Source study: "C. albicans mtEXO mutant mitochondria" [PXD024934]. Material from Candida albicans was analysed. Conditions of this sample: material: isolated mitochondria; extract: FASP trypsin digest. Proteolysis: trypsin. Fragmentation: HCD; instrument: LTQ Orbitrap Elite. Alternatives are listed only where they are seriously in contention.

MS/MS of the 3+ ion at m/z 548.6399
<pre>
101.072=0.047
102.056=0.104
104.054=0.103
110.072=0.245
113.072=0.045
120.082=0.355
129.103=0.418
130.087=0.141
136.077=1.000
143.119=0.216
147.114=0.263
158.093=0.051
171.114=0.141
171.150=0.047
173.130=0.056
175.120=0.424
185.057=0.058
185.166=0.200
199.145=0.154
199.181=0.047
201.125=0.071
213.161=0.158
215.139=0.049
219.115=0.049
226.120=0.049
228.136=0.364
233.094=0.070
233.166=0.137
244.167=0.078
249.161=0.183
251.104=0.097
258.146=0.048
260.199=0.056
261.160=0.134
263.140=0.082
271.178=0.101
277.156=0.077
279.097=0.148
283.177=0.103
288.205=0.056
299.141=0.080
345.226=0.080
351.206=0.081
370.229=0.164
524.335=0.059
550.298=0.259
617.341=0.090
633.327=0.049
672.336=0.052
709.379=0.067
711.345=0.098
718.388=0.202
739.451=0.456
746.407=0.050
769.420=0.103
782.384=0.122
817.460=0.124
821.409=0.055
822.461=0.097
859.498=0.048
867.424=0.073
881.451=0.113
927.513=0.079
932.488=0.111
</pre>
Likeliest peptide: SKENNVIILTSNSPK (0.90)
Theoretical neutral mass: 1642.8890 Da | Precursor error: +5.4 ppm | Backbone bonds with an ion: 6 of 14 | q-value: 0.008 | Order not fixed by the main ion series: S1-V6, T10-S13
Interpreted peaks: immonium E (102.056) | y_1-H2O (129.103) | y_1-NH3 (130.087) | y_1 (147.114) | y_2 (244.167) | y_6 (633.327) | b_6 (672.336) | y_7 (746.407) | prec(2+) (822.461) | y_8 (859.498)